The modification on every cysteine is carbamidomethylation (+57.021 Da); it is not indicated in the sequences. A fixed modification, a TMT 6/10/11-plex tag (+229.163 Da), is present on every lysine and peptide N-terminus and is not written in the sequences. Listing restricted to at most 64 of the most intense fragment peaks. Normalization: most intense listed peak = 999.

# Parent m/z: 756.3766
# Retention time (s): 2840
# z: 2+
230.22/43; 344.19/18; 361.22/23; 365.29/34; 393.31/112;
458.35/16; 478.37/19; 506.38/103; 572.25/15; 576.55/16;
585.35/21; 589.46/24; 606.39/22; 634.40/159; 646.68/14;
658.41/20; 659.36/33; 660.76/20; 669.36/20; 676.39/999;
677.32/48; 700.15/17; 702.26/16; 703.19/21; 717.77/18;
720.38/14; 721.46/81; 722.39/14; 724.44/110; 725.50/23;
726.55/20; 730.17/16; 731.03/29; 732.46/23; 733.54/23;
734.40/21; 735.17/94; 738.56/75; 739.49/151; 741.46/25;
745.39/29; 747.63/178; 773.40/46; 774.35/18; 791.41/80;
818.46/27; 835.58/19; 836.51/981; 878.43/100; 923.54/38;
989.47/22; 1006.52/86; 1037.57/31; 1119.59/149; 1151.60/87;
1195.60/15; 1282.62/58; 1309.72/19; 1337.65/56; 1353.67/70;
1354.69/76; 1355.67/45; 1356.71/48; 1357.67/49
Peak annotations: 361.22 (y2); 589.46 (y4); 676.39 (y5); 791.41 (y6); 878.43 (y7); 1006.52 (y8); 1119.59 (y9); 393.31 (b1); 506.38 (b2); 634.40 (b3); 721.46 (b4); 836.51 (b5); 923.54 (b6); 1037.57 (b7); 1151.60 (b8); 1337.65 (b9); 658.41 (y5-H2O); 659.36 (y5-NH3); 773.40 (y6-H2O); 989.47 (y8-NH3); 818.46 (b5-H2O); 365.29 (a1); 478.37 (a2); 606.39 (a3); 747.63 (parent-H2O 2+); 677.32 (y5 13C); 722.39 (b4 13C)
Proposed peptides: {"YLQSN(deam)SNNWR": "secure"}
Modified residues: deamidation on N5 | Chemical formula: C63[13C]4H99N18[15N]O21 | Calculated mass: 1510.7367 Da | Precursor error: +1.3 ppm | Share of listed intensity explained: 73% | Cleavages seen: 9 of 9 | Protein: E3 ubiquitin-protein ligase HUWE1 (HUWE1, Q7Z6Z7) | Protein's organism: Homo sapiens | Observed mass: 1510.739 Da | Residues whose order the peaks leave open: none

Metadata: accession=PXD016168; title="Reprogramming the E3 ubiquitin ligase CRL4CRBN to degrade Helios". This sample is of Homo sapiens origin. Conditions of this sample: run type: fraction series; strain: Jurkat; material: cells; health: T-cell acute lymphoblastic leukemia cell line; time: 4 hours; tmt channels: vehicle (DMSO) x3, ALV1 1 µM, ALV2 1 µM; fraction: 10. The sample was digested using trypsin. The measurements used Orbitrap Fusion Lumos as the mass spectrometer and CID for fragmentation. The fragment scans are low resolution (about ±0.5 m/z).